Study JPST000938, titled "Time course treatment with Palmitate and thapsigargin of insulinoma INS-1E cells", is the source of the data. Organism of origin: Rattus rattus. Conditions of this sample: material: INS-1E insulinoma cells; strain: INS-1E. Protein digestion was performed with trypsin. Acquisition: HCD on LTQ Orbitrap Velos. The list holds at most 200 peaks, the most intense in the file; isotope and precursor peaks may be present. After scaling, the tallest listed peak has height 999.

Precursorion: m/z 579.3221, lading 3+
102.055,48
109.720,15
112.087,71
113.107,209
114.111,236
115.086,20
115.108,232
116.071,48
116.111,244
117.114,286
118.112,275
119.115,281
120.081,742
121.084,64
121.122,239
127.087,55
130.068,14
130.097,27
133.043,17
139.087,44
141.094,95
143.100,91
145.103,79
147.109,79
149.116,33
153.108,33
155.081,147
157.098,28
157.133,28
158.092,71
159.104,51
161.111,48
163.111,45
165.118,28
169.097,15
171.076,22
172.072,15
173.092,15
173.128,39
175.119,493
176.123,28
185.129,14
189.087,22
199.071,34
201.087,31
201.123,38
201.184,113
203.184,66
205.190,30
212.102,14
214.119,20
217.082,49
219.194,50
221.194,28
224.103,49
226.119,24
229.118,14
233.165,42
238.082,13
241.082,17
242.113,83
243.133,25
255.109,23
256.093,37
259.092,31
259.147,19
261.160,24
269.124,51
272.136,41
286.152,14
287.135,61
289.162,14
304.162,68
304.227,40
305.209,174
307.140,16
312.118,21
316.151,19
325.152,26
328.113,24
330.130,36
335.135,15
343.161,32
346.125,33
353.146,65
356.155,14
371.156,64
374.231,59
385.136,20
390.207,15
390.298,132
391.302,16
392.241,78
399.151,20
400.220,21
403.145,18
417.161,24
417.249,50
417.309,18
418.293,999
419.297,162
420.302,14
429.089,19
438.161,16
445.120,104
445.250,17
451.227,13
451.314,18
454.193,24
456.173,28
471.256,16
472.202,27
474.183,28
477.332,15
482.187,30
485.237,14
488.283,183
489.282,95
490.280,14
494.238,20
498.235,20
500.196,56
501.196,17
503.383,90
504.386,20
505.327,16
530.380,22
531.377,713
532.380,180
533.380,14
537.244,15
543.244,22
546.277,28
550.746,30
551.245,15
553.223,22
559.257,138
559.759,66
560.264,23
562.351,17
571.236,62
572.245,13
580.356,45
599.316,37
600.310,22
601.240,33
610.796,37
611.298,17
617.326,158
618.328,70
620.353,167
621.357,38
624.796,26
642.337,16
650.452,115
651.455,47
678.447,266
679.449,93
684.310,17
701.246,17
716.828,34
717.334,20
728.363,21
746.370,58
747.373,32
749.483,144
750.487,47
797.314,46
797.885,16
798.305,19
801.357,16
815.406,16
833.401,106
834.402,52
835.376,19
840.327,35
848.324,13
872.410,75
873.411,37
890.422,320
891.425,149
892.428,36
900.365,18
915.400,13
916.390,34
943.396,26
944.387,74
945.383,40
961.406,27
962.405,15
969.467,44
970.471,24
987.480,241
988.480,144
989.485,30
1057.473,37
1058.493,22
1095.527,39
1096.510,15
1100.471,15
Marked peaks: 102.055 immonium E; 112.087 immonium R-NH3; 113.107 reporter; 114.111 reporter; 115.108 reporter; 116.111 reporter; 117.114 reporter; 118.112 reporter; 119.115 reporter; 121.122 reporter; 127.087 int. PG-CO; 155.081 int. PG; 157.133 int. AI-CO; 158.092 y1-NH3; 169.097 int. AP; 173.092 int. EA-CO; 175.119 y1; 176.123 y1 isotope; 185.129 int. AI; 189.087 int. SE-CO; 199.071 int. SE-H2O; 201.087 int. EA; 217.082 int. SE; 224.103 int. PGS-H2O; 226.119 int. APG; 233.165 int. LF-CO; 241.082 int. EE-H2O; 242.113 int. PGS; 243.133 int. IE; 259.092 int. EE; 261.160 int. LF; 286.152 y2-H2O; 287.135 y2-NH3; 304.162 y2; 305.209 cleaved tag; 312.118 int. EEA-H2O; 328.113 int. SEE-H2O; 330.130 int. EEA; 346.125 int. SEE; 371.156 int. PGSE; 390.298 a1; 391.302 a1 isotope; 400.220 y3-NH3; 403.145 int. GSEE; 417.161 int. SEEA; 417.249 y3; 418.293 b1; 419.297 b1 isotope; 420.302 b1 2nd isotope; 471.256 y4-NH3; 485.237 y9-H2O 2+; 488.283 y4; 489.282 y4 isotope; 490.280 y4 2nd isotope; 494.238 y9 2+; 500.196 int. PGSEE; 501.196 int. PGSEE isotope; 503.383 a2; 504.386 a2 isotope; 531.377 b2; 532.380 b2 isotope; 533.380 b2 2nd isotope; 571.236 int. PGSEEA; 572.245 int. PGSEEA isotope; 599.316 y5-H2O; 600.310 y5-NH3; 617.326 y5; 618.328 y5 isotope; 650.452 a3; 651.455 a3 isotope; 678.447 b3; 679.449 b3 isotope; 728.363 y6-H2O; 746.370 y6; 747.373 y6 isotope; 749.483 b4; 750.487 b4 isotope; 815.406 y7-H2O; 833.401 y7; 834.402 y7 isotope; 872.410 y8-H2O; 873.411 y8-H2O isotope; 890.422 y8; 891.425 y8 isotope; 892.428 y8 2nd isotope; 969.467 y9-H2O; 970.471 y9-H2O isotope; 987.480 y9; 988.480 y9 isotope; 989.485 y9 2nd isotope; 1058.493 y10
Putative peptide: (itraq8)-ILFAPGSEEAIER, 99%
Mods: an iTRAQ 8-plex tag on the N-terminus | Elemental formula: C71[13C]7H126N19[15N]O24 | Error: -0.8 ppm | Intensity explained: 68% | Precursor neutral mass: 1734.944 Da | Order not shown by the fragments: none